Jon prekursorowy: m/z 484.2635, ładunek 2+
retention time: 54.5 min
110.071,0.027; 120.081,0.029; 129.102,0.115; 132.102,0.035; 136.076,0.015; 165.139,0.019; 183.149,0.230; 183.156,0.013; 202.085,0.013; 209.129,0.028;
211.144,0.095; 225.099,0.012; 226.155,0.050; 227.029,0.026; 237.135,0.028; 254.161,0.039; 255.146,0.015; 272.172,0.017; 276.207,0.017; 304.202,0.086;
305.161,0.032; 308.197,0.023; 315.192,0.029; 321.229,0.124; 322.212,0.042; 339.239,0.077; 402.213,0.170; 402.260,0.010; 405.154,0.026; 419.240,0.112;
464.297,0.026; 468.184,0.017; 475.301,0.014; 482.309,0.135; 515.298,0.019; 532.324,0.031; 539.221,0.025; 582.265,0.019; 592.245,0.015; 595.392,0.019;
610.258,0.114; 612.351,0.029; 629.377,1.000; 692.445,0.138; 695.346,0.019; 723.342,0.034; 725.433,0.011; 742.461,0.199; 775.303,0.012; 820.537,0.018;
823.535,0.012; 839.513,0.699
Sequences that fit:
1. HSNEAALIL	confident
Modifications: none; Theoretical neutral mass: 966.5134 Da; Mass error: -1.0 ppm; Share of listed intensity explained: 8%; Backbone bonds with an ion: 6 of 8; From protein: Alpha-mannosidase 2 (MAN2A1, Q16706); Neutral mass: 966.512 Da; Order taken from the database: H1-S2, N3-E4
Peaks accounted for:
b6: 610.258
y1: 132.102
b7: 723.342
Imm-H: 110.071
b5: 539.221
a6: 582.265
a7: 695.346
b4: 468.184
b6-H2O: 592.245
b2: 225.099
Further peaks fit a co-eluting peptide: KPIPLPRF (2+, m/z 484.31): b2 226.155, b3 339.239, y3 419.240, y4 532.324, y5 629.377, y6 742.461, y7 839.513

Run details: Sampled organism(s): Homo sapiens. Sample conditions: material: lung tumor tissue; clinical group: non-small cell lung carcinoma; extract: MHC class I immunoprecipitation (W6/32), eluted peptides. Protease digestion: not performed. The data come from orbitrap.